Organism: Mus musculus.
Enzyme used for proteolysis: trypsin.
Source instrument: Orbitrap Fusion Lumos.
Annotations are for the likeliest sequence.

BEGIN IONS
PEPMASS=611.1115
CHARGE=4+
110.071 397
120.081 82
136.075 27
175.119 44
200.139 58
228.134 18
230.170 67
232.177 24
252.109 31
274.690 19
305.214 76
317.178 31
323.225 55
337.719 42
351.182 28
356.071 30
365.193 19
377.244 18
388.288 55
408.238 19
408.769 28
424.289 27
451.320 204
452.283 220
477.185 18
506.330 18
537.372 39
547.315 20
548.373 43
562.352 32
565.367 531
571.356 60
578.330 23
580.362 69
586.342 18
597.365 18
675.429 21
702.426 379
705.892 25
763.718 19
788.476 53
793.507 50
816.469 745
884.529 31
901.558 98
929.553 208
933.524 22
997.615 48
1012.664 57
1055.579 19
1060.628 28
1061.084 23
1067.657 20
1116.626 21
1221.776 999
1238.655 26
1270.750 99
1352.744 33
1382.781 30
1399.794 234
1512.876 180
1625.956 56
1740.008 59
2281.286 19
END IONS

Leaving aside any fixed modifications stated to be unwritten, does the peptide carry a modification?
Yes, record a TMTpro tag on the N-terminus, a TMTpro tag on K10 and a TMTpro tag on K12.

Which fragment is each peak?
ion	m/z
y1	451.320
y2	580.362
y3	1012.664
y4^2+	571.356
y5	1270.750
y6	1399.794
y7	1512.876
y8	1625.956
y9	1740.008
b1	452.283
b2	565.367
b3	702.426
b4	816.469
b5	929.553
b7^2+	586.342
y2-H2O	562.352
a1	424.289
a2	537.372
a4	788.476
a5	901.558
int NL-CO	200.139
int NL	228.134
int HN	252.109
int LHN	365.193
imm(H)	110.071
imm(F)	120.081
tag ion	305.214

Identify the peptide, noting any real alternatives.
(+304.21)-FLHNLIEEEK(+304.21)EK(+304.21), probability 0.99